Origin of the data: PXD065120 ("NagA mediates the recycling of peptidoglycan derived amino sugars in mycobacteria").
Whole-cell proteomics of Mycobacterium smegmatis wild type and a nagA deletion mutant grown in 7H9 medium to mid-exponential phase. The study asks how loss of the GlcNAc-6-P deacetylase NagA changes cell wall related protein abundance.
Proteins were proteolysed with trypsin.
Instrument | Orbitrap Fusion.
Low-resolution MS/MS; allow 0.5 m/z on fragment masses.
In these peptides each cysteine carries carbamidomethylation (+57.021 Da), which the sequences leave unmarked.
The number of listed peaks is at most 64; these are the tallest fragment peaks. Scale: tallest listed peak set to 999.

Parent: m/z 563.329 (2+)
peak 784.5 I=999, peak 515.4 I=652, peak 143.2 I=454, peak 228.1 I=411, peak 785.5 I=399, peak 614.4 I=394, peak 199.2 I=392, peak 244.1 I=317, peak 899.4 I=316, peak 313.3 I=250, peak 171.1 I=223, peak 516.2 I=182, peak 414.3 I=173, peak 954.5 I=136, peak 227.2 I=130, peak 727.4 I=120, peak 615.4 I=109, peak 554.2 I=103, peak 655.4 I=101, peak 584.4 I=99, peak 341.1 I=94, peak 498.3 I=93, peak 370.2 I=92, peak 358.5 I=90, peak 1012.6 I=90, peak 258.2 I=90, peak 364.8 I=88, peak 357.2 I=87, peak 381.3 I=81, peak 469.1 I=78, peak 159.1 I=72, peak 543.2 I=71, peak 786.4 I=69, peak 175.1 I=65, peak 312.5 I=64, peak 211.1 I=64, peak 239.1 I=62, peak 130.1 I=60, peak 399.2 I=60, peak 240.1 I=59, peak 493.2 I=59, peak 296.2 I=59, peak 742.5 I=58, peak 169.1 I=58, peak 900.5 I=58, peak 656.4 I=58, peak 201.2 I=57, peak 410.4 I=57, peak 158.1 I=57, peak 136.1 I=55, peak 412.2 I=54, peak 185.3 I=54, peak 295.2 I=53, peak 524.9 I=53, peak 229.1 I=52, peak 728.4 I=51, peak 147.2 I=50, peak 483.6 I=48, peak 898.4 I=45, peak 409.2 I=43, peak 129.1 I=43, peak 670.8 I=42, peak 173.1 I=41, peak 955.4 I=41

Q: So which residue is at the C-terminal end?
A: That is lysine (K).

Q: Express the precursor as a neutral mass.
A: First m/z − 1.00728, then × 2: 1124.643 Da.

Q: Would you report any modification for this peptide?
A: Modifications to report: none.

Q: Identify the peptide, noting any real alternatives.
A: ILDEAGIGLPK [confident]

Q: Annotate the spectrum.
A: y8 (784.5), y8 13C (785.5), a2 (199.2), y2 (244.1), y9 (899.4), y4 (414.3), b2 (227.2), precursor-18^2 (554.2), y7 (655.4), y6 (584.4), y10 (1012.6), y3 (357.2), y1-17 (130.1), y9 13C (900.5), y1 (147.2), y1-18 (129.1)

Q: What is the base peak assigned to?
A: The ion observed at m/z 784.5 is y8. It represents the last 8 residues (EAGIGLPK), charge 1+.